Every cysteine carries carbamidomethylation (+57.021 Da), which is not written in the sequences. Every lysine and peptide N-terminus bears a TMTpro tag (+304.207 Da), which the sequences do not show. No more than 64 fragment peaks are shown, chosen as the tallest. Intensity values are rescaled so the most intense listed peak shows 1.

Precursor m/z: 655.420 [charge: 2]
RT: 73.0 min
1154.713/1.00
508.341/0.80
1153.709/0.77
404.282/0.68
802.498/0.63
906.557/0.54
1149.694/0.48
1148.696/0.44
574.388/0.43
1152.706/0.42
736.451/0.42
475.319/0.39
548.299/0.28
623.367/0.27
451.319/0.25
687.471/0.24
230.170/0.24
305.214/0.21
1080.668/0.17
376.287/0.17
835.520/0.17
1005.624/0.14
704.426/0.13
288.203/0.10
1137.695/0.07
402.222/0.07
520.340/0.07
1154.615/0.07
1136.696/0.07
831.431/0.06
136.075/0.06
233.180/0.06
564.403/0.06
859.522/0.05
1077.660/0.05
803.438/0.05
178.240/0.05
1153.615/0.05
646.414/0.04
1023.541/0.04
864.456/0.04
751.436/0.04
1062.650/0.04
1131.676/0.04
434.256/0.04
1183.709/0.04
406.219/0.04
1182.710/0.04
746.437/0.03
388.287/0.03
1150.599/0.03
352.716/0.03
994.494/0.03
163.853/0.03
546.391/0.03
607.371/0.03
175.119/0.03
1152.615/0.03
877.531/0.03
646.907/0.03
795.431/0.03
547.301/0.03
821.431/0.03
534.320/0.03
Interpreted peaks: 451.319 (y1); 508.341 (y2); 623.367 (y3); 736.451 (y4); 835.520 (y5); 906.557 (y6); 404.282 (b1); 475.319 (b2); 574.388 (b3); 687.471 (b4); 802.498 (b5); 859.522 (b6); 376.287 (a1); 546.391 (a3); 646.414 (precursor-H2O++); 646.907 (precursor-NH3++); 305.214 (whole tag)
Top hit: VAVLDGK (secure, 99%)
Modifications: only the fixed ones; Monoisotopic mass: 1308.8262 Da; Matched intensity: 48%; Protein's organism: Homo sapiens

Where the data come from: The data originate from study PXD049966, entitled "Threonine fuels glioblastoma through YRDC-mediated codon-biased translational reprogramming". Biological source: Homo sapiens. Sample conditions: strain: GSC456; material: glioblastoma stem cells; health: glioblastoma; fraction: 04. Digestion enzyme: trypsin. Mass spectrometer: Orbitrap Fusion Lumos. Fragmentation method: HCD.